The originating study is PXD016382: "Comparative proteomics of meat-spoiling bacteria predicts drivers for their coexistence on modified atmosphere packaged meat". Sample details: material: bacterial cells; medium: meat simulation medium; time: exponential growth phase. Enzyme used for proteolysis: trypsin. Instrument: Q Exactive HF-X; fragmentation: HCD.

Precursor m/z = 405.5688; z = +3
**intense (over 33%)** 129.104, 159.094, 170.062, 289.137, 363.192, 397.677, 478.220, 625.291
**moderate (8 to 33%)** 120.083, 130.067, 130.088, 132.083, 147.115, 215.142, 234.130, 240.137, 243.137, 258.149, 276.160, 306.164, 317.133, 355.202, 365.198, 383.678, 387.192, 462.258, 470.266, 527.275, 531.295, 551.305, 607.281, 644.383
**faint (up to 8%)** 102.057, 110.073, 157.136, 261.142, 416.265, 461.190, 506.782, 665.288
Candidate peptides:
1. IAEEKIDLAGR (80%)
Neutral mass: 1213.685 Da
Annotation:
  416.265 y4
  531.295 y5
  644.383 y6
  551.305 y10(2+)
  506.782 y9-H2O(2+)
  157.136 a2